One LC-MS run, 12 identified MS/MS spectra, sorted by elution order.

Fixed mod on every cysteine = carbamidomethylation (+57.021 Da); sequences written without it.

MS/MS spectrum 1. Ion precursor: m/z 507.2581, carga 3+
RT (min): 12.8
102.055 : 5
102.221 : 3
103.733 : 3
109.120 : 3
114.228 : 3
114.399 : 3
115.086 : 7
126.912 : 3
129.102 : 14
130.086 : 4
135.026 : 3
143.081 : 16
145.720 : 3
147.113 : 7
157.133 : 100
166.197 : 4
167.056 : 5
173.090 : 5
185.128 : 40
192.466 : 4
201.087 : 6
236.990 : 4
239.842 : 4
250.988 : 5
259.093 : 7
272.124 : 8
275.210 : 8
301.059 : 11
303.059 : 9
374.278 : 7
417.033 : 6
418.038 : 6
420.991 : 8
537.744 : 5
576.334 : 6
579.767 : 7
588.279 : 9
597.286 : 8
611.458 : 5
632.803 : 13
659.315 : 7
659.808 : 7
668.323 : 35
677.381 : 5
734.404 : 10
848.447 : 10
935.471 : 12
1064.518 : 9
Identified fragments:
102.055: imm E
115.086: int. AA-CO
129.102: y1-H2O
130.086: y1-NH3
143.081: int. AA
147.113: y1
157.133: a2
173.090: int. AE-CO
185.128: b2
201.087: int. AE
259.093: int. EE
272.124: int. AAE
275.210: y2
374.278: y3
576.334: y5
588.279: y11-H2O²⁺
597.286: y11²⁺
632.803: y12²⁺
659.315: y13-H2O²⁺
659.808: y13-NH3²⁺
668.323: y13²⁺
677.381: y6
734.404: y7
848.447: y8
935.471: y9
1064.518: y10
ID: AIAAEESNGTSDVKK
Estimated confidence: 99%

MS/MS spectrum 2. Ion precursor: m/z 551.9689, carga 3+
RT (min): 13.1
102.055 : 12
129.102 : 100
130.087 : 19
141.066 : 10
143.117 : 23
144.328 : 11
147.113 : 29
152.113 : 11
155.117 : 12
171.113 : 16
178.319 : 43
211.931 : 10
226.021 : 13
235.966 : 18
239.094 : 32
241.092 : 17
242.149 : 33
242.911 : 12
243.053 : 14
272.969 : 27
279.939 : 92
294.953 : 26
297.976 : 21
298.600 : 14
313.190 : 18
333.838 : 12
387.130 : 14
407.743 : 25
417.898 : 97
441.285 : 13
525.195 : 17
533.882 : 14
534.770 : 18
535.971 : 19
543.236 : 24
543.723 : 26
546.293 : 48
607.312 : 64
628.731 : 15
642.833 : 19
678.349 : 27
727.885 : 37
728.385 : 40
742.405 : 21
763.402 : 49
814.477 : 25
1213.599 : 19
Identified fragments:
102.055: imm E
129.102: y1-H2O
130.087: y1-NH3
147.113: y1
242.149: int. AVA
313.190: int. AVAA
441.285: b5
546.293: precursor-NH3³⁺
607.312: y12²⁺
642.833: y13²⁺
678.349: y14²⁺
727.885: y15²⁺
728.385: y15²⁺ M+1
742.405: y7-NH3
763.402: y16²⁺
ID: KAVAAPEGGNKENAAVK
Estimated confidence: 90%

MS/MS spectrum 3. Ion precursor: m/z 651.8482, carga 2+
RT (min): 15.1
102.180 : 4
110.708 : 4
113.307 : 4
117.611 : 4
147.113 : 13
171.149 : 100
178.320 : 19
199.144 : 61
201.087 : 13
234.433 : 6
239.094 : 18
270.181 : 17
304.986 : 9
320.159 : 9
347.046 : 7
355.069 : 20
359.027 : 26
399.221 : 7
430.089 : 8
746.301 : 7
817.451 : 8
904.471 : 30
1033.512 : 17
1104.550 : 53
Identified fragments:
147.113: y1
171.149: a2
199.144: b2
201.087: int. AE
270.181: b3
399.221: b4
817.451: y7
904.471: y8
1033.512: y9
1104.550: y10
ID: VVAESNNTEVIK
Estimated confidence: 90%

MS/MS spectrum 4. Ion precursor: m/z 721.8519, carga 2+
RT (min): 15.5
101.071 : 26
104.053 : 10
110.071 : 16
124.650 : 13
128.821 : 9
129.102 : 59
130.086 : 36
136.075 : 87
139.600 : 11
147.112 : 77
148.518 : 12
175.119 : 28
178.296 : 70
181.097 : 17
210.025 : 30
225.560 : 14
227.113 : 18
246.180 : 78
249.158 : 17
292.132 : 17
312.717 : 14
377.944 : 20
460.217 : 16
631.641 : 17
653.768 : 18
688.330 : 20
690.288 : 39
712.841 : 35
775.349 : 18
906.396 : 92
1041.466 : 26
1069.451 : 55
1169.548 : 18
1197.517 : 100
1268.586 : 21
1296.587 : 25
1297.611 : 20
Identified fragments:
101.071: imm Q
104.053: imm M
129.102: y1-H2O
130.086: y1-NH3
136.075: imm Y
147.112: y1
227.113: b2-NH3
246.180: y2
460.217: b4
688.330: b6
712.841: precursor-H2O²⁺
775.349: b7
906.396: b8
1041.466: a9
1069.451: b9
1197.517: b10
1268.586: a11
1296.587: b11
ID: SRSEVESMYQVK
Estimated confidence: 99%

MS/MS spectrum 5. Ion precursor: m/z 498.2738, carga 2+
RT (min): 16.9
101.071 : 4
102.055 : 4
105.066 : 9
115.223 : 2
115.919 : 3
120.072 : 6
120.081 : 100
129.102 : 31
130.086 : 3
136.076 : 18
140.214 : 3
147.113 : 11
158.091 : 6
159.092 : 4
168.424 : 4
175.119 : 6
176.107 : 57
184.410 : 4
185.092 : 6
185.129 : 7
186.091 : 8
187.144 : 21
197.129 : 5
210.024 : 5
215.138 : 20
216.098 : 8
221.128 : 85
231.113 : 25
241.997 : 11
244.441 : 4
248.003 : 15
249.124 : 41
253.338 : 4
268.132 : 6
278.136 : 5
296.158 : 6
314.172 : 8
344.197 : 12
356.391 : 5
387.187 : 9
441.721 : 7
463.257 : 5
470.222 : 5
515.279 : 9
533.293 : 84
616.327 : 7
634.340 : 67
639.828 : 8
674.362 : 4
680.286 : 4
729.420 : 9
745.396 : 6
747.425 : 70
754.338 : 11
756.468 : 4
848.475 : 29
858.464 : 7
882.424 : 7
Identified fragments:
120.081: imm F
129.102: y1-H2O
130.086: y1-NH3
147.113: y1
185.092: int. PS
187.144: int. TI-CO
197.129: int. TI-H2O
215.138: int. TI
221.128: a2
231.113: b2-H2O
249.124: b2
344.197: b3-H2O
387.187: int. TPST
463.257: b4
515.279: y5-H2O
533.293: y5
616.327: y6-H2O
634.340: y6
729.420: y7-H2O
747.425: y7
848.475: y8
ID: FTITPSTTK
Estimated confidence: 99%

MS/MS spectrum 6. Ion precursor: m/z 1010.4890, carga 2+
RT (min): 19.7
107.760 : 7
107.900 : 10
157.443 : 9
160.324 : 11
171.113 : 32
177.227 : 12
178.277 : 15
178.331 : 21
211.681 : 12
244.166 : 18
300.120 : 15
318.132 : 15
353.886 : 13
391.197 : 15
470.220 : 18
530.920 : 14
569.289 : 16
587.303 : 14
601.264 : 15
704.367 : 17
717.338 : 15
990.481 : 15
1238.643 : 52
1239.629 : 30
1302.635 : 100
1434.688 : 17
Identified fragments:
171.113: b2
244.166: y2
300.120: int. STE-H2O
318.132: int. STE
391.197: y3
569.289: b6-H2O
587.303: b6
704.367: y6
717.338: y13²⁺
990.481: y9
1238.643: y12-CH4SO
1302.635: y12
ID: VAVSTEMPSQNTALAEM(ox)PK
Estimated confidence: 90%

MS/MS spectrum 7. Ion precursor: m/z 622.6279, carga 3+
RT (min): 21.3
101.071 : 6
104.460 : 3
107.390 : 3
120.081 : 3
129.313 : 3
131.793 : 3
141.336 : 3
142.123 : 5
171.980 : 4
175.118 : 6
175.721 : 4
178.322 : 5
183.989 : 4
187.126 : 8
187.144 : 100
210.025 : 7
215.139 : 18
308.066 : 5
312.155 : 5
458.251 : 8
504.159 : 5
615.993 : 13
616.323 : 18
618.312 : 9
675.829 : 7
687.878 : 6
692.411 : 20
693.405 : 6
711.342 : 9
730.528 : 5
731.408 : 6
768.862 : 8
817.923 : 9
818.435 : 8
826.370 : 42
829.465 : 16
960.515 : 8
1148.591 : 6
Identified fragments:
120.081: imm F
175.118: y1
187.144: a2
215.139: b2
312.155: b3-H2O
618.312: y11²⁺
675.829: y12²⁺
692.411: y6
711.342: y13²⁺
768.862: y14²⁺
826.370: y15²⁺
829.465: y7
960.515: y8
1148.591: y10
ID: TIDDADSSTMHGVTFLR
Estimated confidence: 99%

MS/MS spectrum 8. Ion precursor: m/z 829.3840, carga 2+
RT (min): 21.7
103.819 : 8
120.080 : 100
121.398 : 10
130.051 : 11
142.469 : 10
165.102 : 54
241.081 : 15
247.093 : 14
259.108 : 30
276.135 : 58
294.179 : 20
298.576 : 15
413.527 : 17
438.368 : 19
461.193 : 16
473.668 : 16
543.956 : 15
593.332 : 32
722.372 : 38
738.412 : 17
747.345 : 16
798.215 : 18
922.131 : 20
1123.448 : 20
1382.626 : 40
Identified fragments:
120.080: imm F
259.108: b2-NH3
276.135: b2
294.179: y2
593.332: y5
722.372: y6
747.345: y13-NH3²⁺
1382.626: y12
ID: FQEEDSTVEGIEFK
Estimated confidence: 90%

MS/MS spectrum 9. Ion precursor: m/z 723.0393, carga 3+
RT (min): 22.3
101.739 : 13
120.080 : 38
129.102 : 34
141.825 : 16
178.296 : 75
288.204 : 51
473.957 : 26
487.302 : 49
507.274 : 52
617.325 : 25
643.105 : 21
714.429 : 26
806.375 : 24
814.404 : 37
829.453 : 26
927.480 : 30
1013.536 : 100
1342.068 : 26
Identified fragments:
120.080: imm F
487.302: y4
507.274: y9²⁺
617.325: b5
714.429: y6
829.453: y7
1013.536: y9
ID: KEPYVSTFTTPSDNLLAQR
Estimated confidence: 90%

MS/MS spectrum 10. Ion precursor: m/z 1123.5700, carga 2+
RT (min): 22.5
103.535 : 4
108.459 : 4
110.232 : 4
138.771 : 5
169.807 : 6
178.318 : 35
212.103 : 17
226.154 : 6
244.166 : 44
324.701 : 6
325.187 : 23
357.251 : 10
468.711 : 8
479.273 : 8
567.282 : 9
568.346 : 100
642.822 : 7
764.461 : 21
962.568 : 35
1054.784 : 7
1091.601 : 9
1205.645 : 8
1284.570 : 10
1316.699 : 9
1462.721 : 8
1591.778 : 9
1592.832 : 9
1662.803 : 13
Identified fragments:
212.103: int. PN
226.154: y2-H2O
244.166: y2
325.187: int. PNL
357.251: y3
567.282: b6-NH3
568.346: y5
764.461: y7
962.568: y9
1091.601: y10
1205.645: y11
1284.570: b12
1316.699: y12-NH3
1591.778: y14
1662.803: y15
ID: LGLGENAEEQNEPTPVPNLPK
Estimated confidence: 90%

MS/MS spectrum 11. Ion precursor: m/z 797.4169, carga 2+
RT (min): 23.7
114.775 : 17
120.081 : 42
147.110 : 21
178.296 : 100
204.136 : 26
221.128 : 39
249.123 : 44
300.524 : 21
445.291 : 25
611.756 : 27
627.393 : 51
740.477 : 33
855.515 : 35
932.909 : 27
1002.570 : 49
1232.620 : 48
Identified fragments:
120.081: imm F
147.110: y1
204.136: y2
221.128: a2
249.123: b2
627.393: y6
740.477: y7
855.515: y8
1002.570: y9
1232.620: y11
ID: FTIDDFDIGRPLGK
Estimated confidence: 99%

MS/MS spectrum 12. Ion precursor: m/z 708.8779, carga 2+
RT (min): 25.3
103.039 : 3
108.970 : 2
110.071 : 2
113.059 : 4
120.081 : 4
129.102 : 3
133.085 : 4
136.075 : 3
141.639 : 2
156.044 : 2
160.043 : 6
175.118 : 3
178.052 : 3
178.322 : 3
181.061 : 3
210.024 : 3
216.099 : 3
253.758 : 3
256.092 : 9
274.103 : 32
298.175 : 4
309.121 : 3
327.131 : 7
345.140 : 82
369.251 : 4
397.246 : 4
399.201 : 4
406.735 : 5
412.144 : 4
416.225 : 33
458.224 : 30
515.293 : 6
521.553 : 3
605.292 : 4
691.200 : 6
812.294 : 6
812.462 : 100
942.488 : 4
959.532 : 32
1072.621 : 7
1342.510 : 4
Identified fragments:
120.081: imm F
175.118: y1
216.099: int. SGA
256.092: b3-H2O
274.103: b3
298.175: int. PSL
327.131: b4-H2O
345.140: b4
397.246: int. PSLV
399.201: y4-NH3
406.735: y8²⁺
416.225: y4
458.224: b5
515.293: y5
605.292: b6
812.462: y8
959.532: y9
1072.621: y10
ID: (ac)-SSGALFPSLVPGSR
Estimated confidence: 99%

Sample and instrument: Sample species: Xenopus laevis. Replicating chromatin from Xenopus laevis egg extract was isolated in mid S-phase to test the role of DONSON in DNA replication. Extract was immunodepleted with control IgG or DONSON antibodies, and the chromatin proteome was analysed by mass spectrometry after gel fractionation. Chromatin isolated, run 1 cm on 5-20% gradient gel, cut into 10 bands, in-gel trypsin digestion, nano LC-MS/MS 30 min gradient on Orbitrap Fusion Lumos, data-dependent acquisition. Conditions of this sample: material: egg extract replicating chromatin; fraction: band 09. Proteins were digested with trypsin. Which instrument? Orbitrap Fusion Lumos.